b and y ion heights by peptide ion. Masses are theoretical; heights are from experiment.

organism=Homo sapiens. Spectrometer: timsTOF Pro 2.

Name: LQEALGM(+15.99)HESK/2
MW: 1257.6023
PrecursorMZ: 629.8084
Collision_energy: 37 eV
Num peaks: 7
363.19 92 y3
442.23 88 b4
704.30 73 y6
817.39 43 y7
888.42 75 y8
1017.47 100 y9
1145.53 75 y10

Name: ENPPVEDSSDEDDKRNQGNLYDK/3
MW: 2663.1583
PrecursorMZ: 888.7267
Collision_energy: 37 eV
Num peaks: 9
244.09 53 b2
666.31 31 b6
942.42 54 y16++
1064.46 37 y18++
1113.99 39 y19++
1120.49 71 b20++
1162.52 100 y20++
1211.04 26 y21++
1235.65 46 y10

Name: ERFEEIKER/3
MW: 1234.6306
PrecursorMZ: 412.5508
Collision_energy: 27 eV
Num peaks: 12
286.15 26 b2
304.16 50 y2
346.16 30 b5++
432.26 100 y3
433.22 67 b3
475.75 38 y7++
531.27 38 b8++
545.34 34 y4
562.26 22 b4
674.38 18 y5
691.30 69 b5
804.39 32 b6

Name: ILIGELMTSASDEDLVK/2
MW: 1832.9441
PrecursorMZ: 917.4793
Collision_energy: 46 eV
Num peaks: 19
227.18 97 b2
340.26 42 b3
474.29 62 y4
526.32 90 b5
603.33 42 y5
639.41 68 b6
718.36 63 y6
770.45 50 b7
805.39 81 y7
871.50 41 b8
876.43 63 y8
958.53 88 b9
963.46 95 y9
1029.56 42 b10
1064.51 41 y10
1195.55 100 y11
1308.64 28 y12
1437.68 44 y13
1494.70 56 y14

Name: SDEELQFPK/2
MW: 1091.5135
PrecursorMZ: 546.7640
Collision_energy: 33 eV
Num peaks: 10
244.17 68 y2
332.11 100 b3
391.23 75 y3
461.15 61 b4
519.29 62 y4
632.38 57 y5
761.42 48 y6
849.36 80 b7
890.46 33 y7
1005.49 49 y8

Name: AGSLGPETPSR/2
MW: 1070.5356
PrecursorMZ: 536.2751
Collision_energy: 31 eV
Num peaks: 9
329.18 21 b4
359.20 21 y3
386.20 15 b5
460.25 33 y4
589.29 32 y5
686.35 53 y6
743.37 100 y7
856.45 29 y8
943.48 16 y9

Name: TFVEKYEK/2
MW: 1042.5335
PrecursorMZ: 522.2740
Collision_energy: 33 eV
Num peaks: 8
249.12 97 b2
439.22 42 y3
477.23 53 b4
567.31 40 y4
696.36 25 y5
795.42 55 y6
897.44 20 b7
942.49 100 y7

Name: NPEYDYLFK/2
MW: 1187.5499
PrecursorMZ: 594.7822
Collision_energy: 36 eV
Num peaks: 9
294.18 91 y2
341.15 100 b3
407.27 80 y3
570.33 63 y4
619.24 57 b5
685.36 79 y5
848.42 69 y6
977.46 63 y7
1074.51 71 y8

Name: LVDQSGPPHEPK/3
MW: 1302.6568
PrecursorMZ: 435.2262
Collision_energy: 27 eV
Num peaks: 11
244.17 72 y2
424.72 92 y8++
510.27 65 y4
546.26 93 y10++
595.79 83 y11++
600.30 37 b6
607.32 96 y5
704.37 100 y6
761.39 80 y7
848.43 72 y8
976.48 64 y9

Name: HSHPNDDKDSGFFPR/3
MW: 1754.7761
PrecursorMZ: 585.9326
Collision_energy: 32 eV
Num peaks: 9
362.16 60 b3
534.76 40 y9++
623.33 35 y5
669.28 100 b12++
697.82 51 y12++
710.36 60 y6
809.87 43 y14++
825.39 19 y7
1068.51 24 y9

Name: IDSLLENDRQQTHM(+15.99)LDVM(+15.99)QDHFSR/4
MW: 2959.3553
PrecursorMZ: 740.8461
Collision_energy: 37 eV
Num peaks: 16
229.12 55 b2
316.15 40 b3
409.22 35 y3
429.23 30 b4
546.28 100 y4
632.29 53 y10++
661.31 33 y5
785.40 8 b7
789.36 24 y6
824.86 5 y13++
888.89 32 y14++
936.40 38 y7
963.45 27 b16++
1150.49 21 y9
1150.54 36 b19++
1547.67 23 y12

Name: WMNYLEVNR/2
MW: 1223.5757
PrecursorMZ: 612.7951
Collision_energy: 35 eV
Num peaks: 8
289.16 27 y2
318.13 50 b2
388.23 72 y3
517.27 33 y4
630.36 100 y5
793.42 50 y6
907.46 42 y7
1038.50 36 y8

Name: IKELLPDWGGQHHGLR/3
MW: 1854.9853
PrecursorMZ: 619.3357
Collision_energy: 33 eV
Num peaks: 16
371.23 57 b3
431.23 95 y8++
482.28 66 y4
484.31 56 b4
524.27 97 y9++
619.33 68 b11++
619.34 69 y5
630.31 100 y11++
686.85 96 y12++
743.39 75 y13++
804.42 19 y7
807.91 78 y14++
861.44 59 y8
1047.52 37 y9
1162.55 47 y10
1259.60 70 y11

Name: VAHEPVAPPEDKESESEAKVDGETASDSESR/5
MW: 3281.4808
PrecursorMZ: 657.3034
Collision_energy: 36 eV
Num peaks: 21
262.15 31 y2
308.17 52 b3
391.19 72 y3
437.21 100 b4
478.23 49 y4
534.27 84 b5
593.25 54 y5
626.77 47 y12++
633.34 12 b6
680.28 77 y6
704.37 77 b7
751.32 30 y7
801.43 27 b8
834.37 34 y16++
852.37 48 y8
981.41 39 y9
1038.43 36 y10
1070.98 53 y20++
1142.55 37 b11
1153.46 63 y11
1241.54 53 y23++